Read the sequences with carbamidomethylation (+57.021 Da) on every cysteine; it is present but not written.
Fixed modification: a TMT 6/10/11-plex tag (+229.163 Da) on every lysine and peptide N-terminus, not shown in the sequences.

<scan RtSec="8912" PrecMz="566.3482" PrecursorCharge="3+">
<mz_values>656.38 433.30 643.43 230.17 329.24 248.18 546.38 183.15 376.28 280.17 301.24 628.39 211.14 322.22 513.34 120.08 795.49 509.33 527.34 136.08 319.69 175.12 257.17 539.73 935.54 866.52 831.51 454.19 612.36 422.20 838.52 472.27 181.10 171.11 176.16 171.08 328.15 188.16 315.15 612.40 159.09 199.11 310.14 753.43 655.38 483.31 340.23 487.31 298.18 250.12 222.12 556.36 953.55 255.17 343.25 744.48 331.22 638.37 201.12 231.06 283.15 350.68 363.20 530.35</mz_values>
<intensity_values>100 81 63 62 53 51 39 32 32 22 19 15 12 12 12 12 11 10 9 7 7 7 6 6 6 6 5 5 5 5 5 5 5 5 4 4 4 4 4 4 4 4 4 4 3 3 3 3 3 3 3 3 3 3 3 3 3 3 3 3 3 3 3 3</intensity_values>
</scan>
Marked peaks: 171.11 [int(LG)], 181.10 [int(PT-H2O)], 183.15 [int(PL-CO)], 199.11 [int(PT)], 201.12 [int(LS)], 211.14 [int(PL)], 230.17 [intact tag], 280.17 [int(PLS-H2O)], 298.18 [int(PLS)], 301.24 [a1], 310.14 [int(PTE-H2O)], 322.22 [y4++], 328.15 [int(PTE)], 329.24 [b1], 376.28 [y1], 433.30 [y2], 509.33 [b3-H2O], 527.34 [b3], 546.38 [y3], 628.39 [a4], 638.37 [b4-H2O], 643.43 [y4], 656.38 [b4], 744.48 [y5], 753.43 [b5], 831.51 [y6], 838.52 [a6], 866.52 [b6], 935.54 [b7-H2O], 953.55 [b7]
Suggested sequence: VPTEPLSTPLGK
Estimated probability: 0.99
Modified residues: only the fixed ones; Chemical formula: C72[13C]8H135N15[15N]2O22; Calculated mass: 1696.0177 Da; Error: +3.0 ppm; Share of listed intensity explained: 75%; Cleavages seen: 10 of 11; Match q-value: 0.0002; Organism: Homo sapiens; Order taken from the database: P2-T3

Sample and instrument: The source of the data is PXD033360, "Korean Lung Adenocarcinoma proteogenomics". Species sampled: Homo sapiens. Experimental condition: material: lung tissue; clinical group: never-smoker lung adenocarcinoma without EGFR or ALK alteration; extract: tryptic peptides, high-pH reversed-phase fraction, global proteome; fraction: 10. Protein digestion was performed with trypsin. Spectra were recorded on Q Exactive using HCD fragmentation.